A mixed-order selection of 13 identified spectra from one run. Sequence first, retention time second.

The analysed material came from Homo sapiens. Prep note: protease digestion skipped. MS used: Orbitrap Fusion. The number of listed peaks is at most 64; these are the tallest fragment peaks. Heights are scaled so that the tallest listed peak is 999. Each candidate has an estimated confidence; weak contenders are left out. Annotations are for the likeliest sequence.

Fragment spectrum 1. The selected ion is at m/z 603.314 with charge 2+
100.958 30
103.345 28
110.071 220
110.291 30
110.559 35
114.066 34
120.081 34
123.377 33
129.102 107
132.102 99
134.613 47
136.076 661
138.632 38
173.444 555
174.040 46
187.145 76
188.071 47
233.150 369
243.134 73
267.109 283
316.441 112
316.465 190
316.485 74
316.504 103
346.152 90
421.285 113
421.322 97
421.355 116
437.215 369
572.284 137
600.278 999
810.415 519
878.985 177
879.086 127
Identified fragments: 132.102: y1 +I, 233.150: y2 +T, 267.109: b2 +HE, 437.215: b4 +AV, 600.278: b5 +Y, 810.415: b7 +PL, 572.284: a5, 110.071: immonium H, 136.076: immonium Y
Peptide: HEAVYPLYTI (prob. 0.99)
Elution time: 93.8 minutes

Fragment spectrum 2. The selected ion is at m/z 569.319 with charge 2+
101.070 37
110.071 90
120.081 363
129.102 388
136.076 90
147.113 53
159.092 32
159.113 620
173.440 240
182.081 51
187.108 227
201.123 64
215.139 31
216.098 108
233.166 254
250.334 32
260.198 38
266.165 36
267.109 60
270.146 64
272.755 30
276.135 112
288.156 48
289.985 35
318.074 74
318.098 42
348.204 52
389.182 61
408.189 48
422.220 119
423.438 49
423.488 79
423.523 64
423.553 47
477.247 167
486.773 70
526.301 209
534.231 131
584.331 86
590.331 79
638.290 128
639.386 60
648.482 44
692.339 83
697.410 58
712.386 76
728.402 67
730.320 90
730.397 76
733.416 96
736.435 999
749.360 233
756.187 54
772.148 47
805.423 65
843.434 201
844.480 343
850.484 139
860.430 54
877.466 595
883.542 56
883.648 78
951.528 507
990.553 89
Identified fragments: 147.113: y1 +K, 260.198: y2 +L, 526.301: y4 +HE, 639.386: y5 +L, 736.435: y6 +P, 850.484: y7 +N, 951.528: y8 +T, 187.108: b2 +SV, 288.156: b3 +T, 129.102: y1-H2O, 270.146: b3-H2O, 860.430: b8-H2O, 159.113: a2, 348.204: internal PLH, 477.247: internal PLHE, 590.331: internal PLHEL, 110.071: immonium H
Peptide: SVTNPLHELK (prob. 0.99)
Elution time: 49.4 minutes

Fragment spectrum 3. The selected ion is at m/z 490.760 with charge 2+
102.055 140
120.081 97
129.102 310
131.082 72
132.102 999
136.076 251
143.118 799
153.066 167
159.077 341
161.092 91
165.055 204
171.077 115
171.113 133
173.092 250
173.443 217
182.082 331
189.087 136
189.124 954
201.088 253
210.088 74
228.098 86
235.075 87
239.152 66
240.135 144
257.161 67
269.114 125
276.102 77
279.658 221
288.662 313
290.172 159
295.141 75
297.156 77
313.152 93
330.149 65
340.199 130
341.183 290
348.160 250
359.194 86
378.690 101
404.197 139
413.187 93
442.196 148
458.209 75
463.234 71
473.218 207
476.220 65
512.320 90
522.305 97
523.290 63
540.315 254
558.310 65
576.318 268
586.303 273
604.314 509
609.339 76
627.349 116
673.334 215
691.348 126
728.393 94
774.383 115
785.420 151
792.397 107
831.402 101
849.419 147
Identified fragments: 132.102: y1 +L, 189.124: y2 +G, 290.172: y3 +T, 257.161: b2 +KQ, 404.197: b3 +M[+15.9949], 604.314: b5 +SI, 691.348: b6 +S, 792.397: b7 +T, 849.419: b8 +G, 171.113: y2-H2O, 359.194: y4-H2O, 239.152: b2-H2O, 240.135: b2-NH3, 340.199: b3-CH4SO, 473.218: b4-H2O, 540.315: b5-CH4SO, 586.303: b5-H2O, 627.349: b6-CH4SO, 673.334: b6-H2O, 728.393: b7-CH4SO, 774.383: b7-H2O, 785.420: b8-CH4SO, 831.402: b8-H2O, 576.318: a5, 330.149: internal M[+15.9949]SI-H2O, 348.160: internal M[+15.9949]SI, 476.220: internal QM[+15.9949]SI
Peptide: KQM[+15.9949]SISTGL (prob. 0.99)
Elution time: 30.5 minutes

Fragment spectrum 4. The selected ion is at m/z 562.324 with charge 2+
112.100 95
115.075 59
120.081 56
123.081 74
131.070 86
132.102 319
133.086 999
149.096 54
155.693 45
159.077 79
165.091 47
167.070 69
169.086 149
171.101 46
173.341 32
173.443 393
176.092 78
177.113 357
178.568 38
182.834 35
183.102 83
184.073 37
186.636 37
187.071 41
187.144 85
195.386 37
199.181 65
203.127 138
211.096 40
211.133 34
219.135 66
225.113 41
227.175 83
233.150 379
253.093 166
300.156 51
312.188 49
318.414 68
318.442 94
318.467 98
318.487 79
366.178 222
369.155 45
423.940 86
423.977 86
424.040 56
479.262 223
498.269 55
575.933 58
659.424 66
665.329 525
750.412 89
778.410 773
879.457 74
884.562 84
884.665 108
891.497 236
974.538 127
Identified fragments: 132.102: y1 +I, 233.150: y2 +T, 187.071: b2 +GE, 300.156: b3 +L, 665.329: b6 +IHD, 778.410: b7 +L, 891.497: b8 +L, 974.538: b9-H2O, 159.077: a2, 750.412: a7, 366.178: internal IHD, 479.262: internal LIHD
Peptide: GELIHDLLTI (prob. 0.99)
Elution time: 111.3 minutes

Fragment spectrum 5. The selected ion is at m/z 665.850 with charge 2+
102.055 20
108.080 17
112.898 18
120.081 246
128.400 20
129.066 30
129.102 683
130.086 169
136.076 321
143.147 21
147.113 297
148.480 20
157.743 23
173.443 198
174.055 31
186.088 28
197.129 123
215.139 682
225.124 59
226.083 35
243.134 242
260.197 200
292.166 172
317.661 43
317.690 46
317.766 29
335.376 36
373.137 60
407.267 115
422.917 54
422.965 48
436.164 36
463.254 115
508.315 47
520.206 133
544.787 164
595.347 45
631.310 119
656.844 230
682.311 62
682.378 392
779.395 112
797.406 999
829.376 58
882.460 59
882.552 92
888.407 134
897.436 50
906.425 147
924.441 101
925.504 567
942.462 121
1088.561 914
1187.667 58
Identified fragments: 147.113: y1 +K, 260.197: y2 +L, 407.267: y3 +F, 508.315: y4 +T, 595.347: y5 +S, 682.378: y6 +S, 797.406: y7 +D, 925.504: y8 +K, 463.254: y8^2, 1088.561: y9 +Y, 544.787: y9^2, 243.134: b2 +EI, 924.441: b8, 129.102: y1-H2O, 130.086: y1-NH3, 779.395: y7-H2O, 225.124: b2-H2O, 631.310: b5-H2O, 906.425: b8-H2O, 102.055: a1, 215.139: a2, 656.844: parent-H2O^2, 292.166: internal YK, 120.081: immonium F, 136.076: immonium Y
Peptide: EIYKDSSTFLK (prob. 0.99)
Elution time: 45.8 minutes

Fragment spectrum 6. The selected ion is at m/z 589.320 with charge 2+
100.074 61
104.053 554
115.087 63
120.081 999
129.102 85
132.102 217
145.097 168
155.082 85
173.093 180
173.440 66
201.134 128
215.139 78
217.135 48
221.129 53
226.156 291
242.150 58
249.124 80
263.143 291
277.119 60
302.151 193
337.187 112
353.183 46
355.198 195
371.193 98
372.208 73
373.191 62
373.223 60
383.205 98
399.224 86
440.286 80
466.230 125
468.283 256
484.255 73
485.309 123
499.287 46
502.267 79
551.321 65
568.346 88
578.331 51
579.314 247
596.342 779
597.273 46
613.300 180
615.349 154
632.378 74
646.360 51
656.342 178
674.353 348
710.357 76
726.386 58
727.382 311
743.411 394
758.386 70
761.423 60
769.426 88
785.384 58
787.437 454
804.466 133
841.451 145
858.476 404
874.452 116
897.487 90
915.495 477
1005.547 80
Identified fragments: 132.102: y1 +L, 263.143: y2 +M, 761.423: y6, 858.476: y7 +P, 1005.547: y8 +F, 173.093: b2 +AT, 674.353: b6, 787.437: b7 +I, 915.495: b8 +Q, 373.191: y3-H2O, 743.411: y6-H2O, 372.208: y6-H2O^2, 841.451: y7-NH3, 155.082: b2-H2O, 302.151: b3-H2O, 656.342: b6-H2O, 769.426: b7-H2O, 897.487: b8-H2O, 145.097: a2, 646.360: a6, 221.129: internal TF-CO, 226.156: internal PK, 242.150: internal IQ, 249.124: internal TF, 337.187: internal PKE-H2O, 353.183: internal EIQ-H2O, 355.198: internal PKE, 371.193: internal EIQ, 373.223: internal FPK, 468.283: internal PKEI, 499.287: internal KEIQ, 502.267: internal FPKE, 596.342: internal PKEIQ, 727.382: internal PKEIQM, 104.053: immonium M, 120.081: immonium F
Peptide: ATFPKEIQML (prob. 0.99)
Elution time: 84.4 minutes

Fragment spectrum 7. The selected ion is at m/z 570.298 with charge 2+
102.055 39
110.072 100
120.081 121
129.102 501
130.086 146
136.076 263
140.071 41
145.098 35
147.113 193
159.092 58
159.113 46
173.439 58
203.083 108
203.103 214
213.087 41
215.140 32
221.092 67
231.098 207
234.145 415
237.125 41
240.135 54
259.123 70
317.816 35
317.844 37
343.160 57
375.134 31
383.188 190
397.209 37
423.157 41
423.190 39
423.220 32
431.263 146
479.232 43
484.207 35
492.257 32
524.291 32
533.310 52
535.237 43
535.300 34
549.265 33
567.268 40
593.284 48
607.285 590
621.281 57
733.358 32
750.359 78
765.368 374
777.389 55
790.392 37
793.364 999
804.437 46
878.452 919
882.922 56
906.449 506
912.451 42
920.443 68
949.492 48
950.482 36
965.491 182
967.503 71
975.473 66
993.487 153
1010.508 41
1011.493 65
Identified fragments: 147.113: y1 +K, 234.145: y2 +S, 533.310: y4 +WI, 804.437: y6 +RD, 967.503: y7 +Y, 492.257: b4, 607.285: b5 +D, 793.364: b6 +W, 906.449: b7 +I, 993.487: b8 +S, 129.102: y1-H2O, 130.086: y1-NH3, 949.492: y7-H2O, 950.482: y7-NH3, 975.473: b8-H2O, 145.098: a2, 765.368: a6, 878.452: a7, 965.491: a8, 621.281: internal YRDW, 136.076: immonium Y, 159.092: immonium W
Peptide: ATYRDWISK (prob. 0.99)
Elution time: 47.5 minutes

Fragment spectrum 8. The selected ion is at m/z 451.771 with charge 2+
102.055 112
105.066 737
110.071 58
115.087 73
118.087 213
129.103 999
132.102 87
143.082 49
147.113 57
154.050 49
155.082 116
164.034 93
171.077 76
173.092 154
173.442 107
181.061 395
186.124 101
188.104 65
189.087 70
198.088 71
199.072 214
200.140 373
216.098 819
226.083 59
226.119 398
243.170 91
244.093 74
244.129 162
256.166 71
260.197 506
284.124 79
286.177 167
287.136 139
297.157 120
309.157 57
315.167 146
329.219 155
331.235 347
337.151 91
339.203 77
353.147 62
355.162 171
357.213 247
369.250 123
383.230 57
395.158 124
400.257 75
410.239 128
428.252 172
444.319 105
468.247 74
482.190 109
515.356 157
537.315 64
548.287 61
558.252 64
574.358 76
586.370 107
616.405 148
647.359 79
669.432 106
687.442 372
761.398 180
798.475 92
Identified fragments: 132.102: y1 +L, 260.197: y2 +K, 331.235: y3 +A, 444.319: y4 +L, 515.356: y5 +A, 616.405: y6 +T, 687.442: y7 +A, 216.098: b2 +SQ, 287.136: b3 +A, 243.170: y2-NH3, 669.432: y7-H2O, 798.475: y8-NH3, 198.088: b2-H2O, 199.072: b2-NH3, 188.104: a2, 226.119: internal ATA-H2O, 244.129: internal ATA, 256.166: internal ALA, 286.177: internal TAL, 357.213: internal ATAL
Peptide: SQATALAKL (prob. 0.99)
Elution time: 37.4 minutes

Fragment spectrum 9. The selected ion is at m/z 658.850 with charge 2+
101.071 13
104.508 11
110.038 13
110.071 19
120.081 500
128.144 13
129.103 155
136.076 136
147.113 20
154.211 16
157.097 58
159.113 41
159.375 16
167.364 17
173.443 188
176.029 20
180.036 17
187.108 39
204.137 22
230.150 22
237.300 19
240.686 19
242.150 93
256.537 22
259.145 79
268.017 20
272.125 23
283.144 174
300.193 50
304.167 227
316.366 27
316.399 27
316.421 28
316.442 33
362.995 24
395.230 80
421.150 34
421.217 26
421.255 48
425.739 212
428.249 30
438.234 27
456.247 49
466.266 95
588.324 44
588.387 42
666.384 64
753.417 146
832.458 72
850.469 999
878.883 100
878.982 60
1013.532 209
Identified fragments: 147.113: y1 +K, 395.230: y3 +FT, 466.266: y4 +A, 666.384: y6 +SL, 753.417: y7 +S, 850.469: y8 +P, 425.739: y8^2, 1013.532: y9 +Y, 157.097: b2 +GV, 304.167: b3 +F, 230.150: y2-H2O, 832.458: y8-H2O, 129.103: a2, 272.125: internal PSS, 456.247: internal PSSLA, 120.081: immonium F, 136.076: immonium Y
Peptide: GVFYPSSLAFTK (prob. 0.99)
Elution time: 74.1 minutes

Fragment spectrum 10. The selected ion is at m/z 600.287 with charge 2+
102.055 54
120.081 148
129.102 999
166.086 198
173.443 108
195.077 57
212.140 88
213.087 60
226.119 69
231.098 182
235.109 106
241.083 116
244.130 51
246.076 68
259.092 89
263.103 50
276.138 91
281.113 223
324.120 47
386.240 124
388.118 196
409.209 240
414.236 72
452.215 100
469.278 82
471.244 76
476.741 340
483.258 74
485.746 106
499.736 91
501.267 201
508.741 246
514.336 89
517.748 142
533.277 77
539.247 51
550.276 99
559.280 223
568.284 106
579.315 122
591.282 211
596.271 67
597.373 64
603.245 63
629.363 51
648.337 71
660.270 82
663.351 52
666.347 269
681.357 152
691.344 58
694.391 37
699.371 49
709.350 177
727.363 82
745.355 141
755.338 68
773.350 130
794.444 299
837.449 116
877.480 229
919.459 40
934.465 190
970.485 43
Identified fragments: 166.086: y1 +F, 281.113: y2 +D, 409.209: y3 +K, 579.315: y5 +GL, 666.347: y6 +S, 794.444: y7 +K, 471.244: y8^2 +M[+15.9949], 259.092: b2 +EE, 919.459: b8, 517.748: b9^2 +D, 263.103: y2-H2O, 648.337: y6-H2O, 877.480: y8-CH4SO, 241.083: b2-H2O, 388.118: b3-H2O, 603.245: b5-H2O, 660.270: b6-H2O, 727.363: b7-CH4SO, 773.350: b7-H2O, 970.485: b9-CH4SO, 508.741: b9-H2O^2, 102.055: a1, 231.098: a2, 568.284: parent-CH4SO^2, 591.282: parent-H2O^2, 386.240: internal KSGL, 414.236: internal GLKD, 120.081: immonium F
Peptide: EEM[+15.9949]KSGLKDF (prob. 0.99)
Elution time: 27.2 minutes

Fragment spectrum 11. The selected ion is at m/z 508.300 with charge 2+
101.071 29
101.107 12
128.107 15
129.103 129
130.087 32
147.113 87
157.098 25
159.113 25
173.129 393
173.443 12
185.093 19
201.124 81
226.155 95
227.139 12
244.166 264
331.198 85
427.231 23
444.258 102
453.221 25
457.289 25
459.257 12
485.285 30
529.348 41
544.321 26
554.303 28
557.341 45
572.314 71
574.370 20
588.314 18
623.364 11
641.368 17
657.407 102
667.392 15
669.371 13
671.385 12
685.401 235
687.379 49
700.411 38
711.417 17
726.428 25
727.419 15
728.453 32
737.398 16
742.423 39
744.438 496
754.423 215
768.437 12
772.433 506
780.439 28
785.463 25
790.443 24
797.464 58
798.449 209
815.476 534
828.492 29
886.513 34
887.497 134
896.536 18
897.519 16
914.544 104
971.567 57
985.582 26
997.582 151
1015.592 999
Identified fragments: 147.113: y1 +K, 244.166: y2 +P, 331.198: y3 +S, 459.257: y4 +Q, 815.476: y7 +SRI, 914.544: y8 +V, 201.124: b2 +TV, 444.258: b4 +SR, 557.341: b5 +I, 685.401: b6 +Q, 772.433: b7 +S, 129.103: y1-H2O, 130.087: y1-NH3, 226.155: y2-H2O, 227.139: y2-NH3, 711.417: y6-NH3, 797.464: y7-H2O, 798.449: y7-NH3, 896.536: y8-H2O, 897.519: y8-NH3, 427.231: b4-NH3, 667.392: b6-H2O, 754.423: b7-H2O, 173.129: a2, 529.348: a5, 657.407: a6, 744.438: a7, 1015.592: parent, 157.098: internal SP-CO, 185.093: internal SP, 485.285: internal SRIQ, 101.071: immonium Q, 101.107: immonium K
Peptide: TVSRIQSPK (prob. 0.99)
Elution time: 19.6 minutes

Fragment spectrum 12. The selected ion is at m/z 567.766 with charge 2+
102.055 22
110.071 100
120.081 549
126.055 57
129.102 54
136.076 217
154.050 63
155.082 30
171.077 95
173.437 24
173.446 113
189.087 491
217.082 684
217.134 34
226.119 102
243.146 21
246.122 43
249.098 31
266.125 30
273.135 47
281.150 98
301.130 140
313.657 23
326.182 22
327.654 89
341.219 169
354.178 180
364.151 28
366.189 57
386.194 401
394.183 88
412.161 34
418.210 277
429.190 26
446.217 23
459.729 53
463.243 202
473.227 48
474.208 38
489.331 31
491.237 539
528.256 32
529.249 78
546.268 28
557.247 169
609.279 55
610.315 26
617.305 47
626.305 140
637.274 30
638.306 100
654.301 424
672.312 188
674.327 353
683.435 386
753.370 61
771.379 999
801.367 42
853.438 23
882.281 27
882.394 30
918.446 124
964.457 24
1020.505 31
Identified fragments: 281.150: y2 +YV, 418.210: y3 +H, 546.268: y4 +Q, 617.305: y5 +A, 674.327: y6 +G, 771.379: y7 +P, 386.194: y7^2, 918.446: y8 +F, 459.729: y8^2, 217.082: b2 +SE, 364.151: b3 +F, 528.256: y4-H2O, 189.087: a2, 155.082: internal PG, 226.119: internal PGA, 266.125: internal QH, 273.135: internal HY-CO, 301.130: internal HY, 354.178: internal PGAQ, 394.183: internal GAQH, 429.190: internal QHY, 491.237: internal PGAQH, 654.301: internal PGAQHY, 102.055: immonium E, 110.071: immonium H, 120.081: immonium F, 136.076: immonium Y
Peptide: SEFPGAQHYV (prob. 0.99)
Elution time: 45.5 minutes

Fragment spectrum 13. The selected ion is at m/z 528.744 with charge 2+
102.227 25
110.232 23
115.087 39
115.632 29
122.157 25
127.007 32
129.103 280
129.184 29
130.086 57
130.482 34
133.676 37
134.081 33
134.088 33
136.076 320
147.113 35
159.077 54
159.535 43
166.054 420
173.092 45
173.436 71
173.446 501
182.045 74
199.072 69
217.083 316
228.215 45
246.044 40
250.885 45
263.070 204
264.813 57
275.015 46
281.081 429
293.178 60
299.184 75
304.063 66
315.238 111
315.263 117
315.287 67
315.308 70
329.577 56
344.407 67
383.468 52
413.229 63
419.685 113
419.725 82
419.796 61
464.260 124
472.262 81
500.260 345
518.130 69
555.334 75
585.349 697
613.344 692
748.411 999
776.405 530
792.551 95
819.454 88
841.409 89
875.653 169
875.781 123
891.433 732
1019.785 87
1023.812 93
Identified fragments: 166.054: y1 +M[+15.9949], 281.081: y2 +D, 299.184: b3 +AAR, 413.229: b4 +N, 500.260: b5 +S, 613.344: b6 +L, 776.405: b7 +Y, 891.433: b8 +D, 217.083: y2-CH4SO, 263.070: y2-H2O, 115.087: a2, 472.262: a5, 585.349: a6, 748.411: a7, 136.076: immonium Y
Peptide: AARNSLYDM[+15.9949] (prob. 0.99)
Elution time: 26.1 minutes